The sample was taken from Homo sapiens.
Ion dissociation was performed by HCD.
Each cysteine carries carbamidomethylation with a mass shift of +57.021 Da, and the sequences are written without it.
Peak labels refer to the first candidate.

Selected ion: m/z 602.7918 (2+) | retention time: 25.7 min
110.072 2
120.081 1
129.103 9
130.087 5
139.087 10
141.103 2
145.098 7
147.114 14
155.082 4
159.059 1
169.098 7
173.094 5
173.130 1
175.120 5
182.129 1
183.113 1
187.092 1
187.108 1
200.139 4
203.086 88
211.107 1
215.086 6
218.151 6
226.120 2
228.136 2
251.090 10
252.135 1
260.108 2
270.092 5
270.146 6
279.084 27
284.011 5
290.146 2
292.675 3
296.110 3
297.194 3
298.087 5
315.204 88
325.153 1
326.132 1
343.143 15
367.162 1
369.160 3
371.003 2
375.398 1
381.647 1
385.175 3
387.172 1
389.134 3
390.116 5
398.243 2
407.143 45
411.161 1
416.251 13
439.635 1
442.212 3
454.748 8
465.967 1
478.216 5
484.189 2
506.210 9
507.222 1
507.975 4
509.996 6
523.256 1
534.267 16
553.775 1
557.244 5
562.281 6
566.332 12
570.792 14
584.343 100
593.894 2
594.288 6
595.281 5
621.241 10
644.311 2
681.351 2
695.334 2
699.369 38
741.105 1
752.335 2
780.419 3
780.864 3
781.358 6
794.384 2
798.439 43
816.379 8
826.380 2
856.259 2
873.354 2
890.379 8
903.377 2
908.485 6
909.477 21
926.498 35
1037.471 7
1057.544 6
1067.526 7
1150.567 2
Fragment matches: 584.343 y6+, 315.204 y3+, 407.143 b3+, 798.439 y8+, 699.369 y7+, 926.498 y9+, 279.084 b2+, 909.477 y9-NH3+, 343.143 b3-CH4SO+, 147.114 y1+, 570.792 precursor-CH4SO++, 416.251 y4+, 566.332 y6-H2O+, 621.241 b5+, 251.090 a2+, 129.103 y1-H2O+, 506.210 b4+, 890.379 b8+, 454.748 y9-H2O++, 145.098 AT-CO internal, 169.098 PA internal, 1057.544 y10+, 218.151 y2+, 270.146 PAT internal, 215.086 b2-CH4SO+, 908.485 y9-H2O+, 130.087 y1-NH3+, 478.216 a4+, 557.244 b5-CH4SO+, 390.116 b3-NH3+, 173.094 AT internal, 155.082 AT-H2O internal, 200.139 y2-H2O+, 385.175 DPAT internal, 442.212 b4-CH4SO+, 297.194 y3-H2O+, 292.675 y6++, 389.134 b3-H2O+, 260.108 MQ internal, 873.354 b8-NH3+, 398.243 y4-H2O+, 826.380 b8-CH4SO+, 228.136 QV internal, 141.103 PA-CO internal, 252.135 PAT-H2O internal
Sequence: M(ox)MQVDPATPAK (90%); MM(ox)QVDPATPAK (5%)
Modifications: oxidation on M1
Chemical formula: C50H85N13O17S2
Calculated mass: 1203.5628 Da
Precursor mass error: +5.2 ppm
Intensity explained: 71%
Cleavages seen: 9 of 10
Protein match: Protein FAM153B (FAM153B, P0C7A2)
Order not fixed by the main ion series: P6-A7